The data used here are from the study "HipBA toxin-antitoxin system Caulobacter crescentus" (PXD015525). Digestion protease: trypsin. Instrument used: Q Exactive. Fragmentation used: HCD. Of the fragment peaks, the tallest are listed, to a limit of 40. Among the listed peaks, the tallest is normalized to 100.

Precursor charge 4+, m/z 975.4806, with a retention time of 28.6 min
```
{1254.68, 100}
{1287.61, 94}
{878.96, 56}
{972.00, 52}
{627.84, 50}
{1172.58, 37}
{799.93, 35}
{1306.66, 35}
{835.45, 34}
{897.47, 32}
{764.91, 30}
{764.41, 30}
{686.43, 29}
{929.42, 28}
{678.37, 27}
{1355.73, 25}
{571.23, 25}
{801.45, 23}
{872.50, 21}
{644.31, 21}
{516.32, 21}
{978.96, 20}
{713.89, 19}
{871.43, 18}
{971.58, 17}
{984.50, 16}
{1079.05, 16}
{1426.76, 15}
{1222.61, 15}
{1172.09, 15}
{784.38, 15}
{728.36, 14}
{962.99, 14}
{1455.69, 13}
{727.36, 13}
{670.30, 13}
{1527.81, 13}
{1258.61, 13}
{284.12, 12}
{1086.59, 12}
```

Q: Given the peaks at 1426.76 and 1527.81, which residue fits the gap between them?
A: Subtraction gives 101.05, which matches the residue mass of threonine (T) (101.05).

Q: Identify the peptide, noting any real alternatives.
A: WRAGQGAGLSSTDPATGEDVWSAATATPADVADAVAAARK
Probability: 99%

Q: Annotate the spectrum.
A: 284.12 [int(DPA)]; 516.32 [y(5)]; 571.23 [int(PATGED)]; 627.84 [y(13)(2+)]; 644.31 [b(13)(2+)]; 678.37 [y(14)(2+)]; 686.43 [y(7)]; 713.89 [y(15)(2+)]; 727.36 [b(7)]; 728.36 [b(15)(2+)]; 764.41 [y(16)(2+)]; 764.91 [y(16)(2+)+i]; 784.38 [b(8)]; 799.93 [y(17)(2+)]; 801.45 [y(8)]; 835.45 [y(18)(2+)]; 871.43 [y(27)(3+)]; 872.50 [y(9)]; 878.96 [y(19)(2+)]; 897.47 [b(9)]; 929.42 [b(19)(2+)]; 962.99 [y(20)-18(2+)]; 972.00 [y(20)(2+)]; 978.96 [b(20)(2+)]; 984.50 [b(10)]; 1079.05 [y(22)(2+)]; 1086.59 [y(11)]; 1172.09 [y(24)(2+)]; 1172.58 [b(12)]; 1222.61 [y(25)(2+)]; 1254.68 [y(13)]; 1287.61 [b(13)]; 1306.66 [y(27)(2+)]; 1355.73 [y(14)]; 1426.76 [y(15)]; 1455.69 [b(15)]; 1527.81 [y(16)]

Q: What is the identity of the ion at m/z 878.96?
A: m/z 878.96, ion y(19)(2+), the last 19 residues (SAATATPADVADAVAAARK), charge 2+.

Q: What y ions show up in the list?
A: y5, y7, y8, y9, y11, y13, y14, y15, y16, y17, y18, y19, y20, y22, y24, y25 and y27.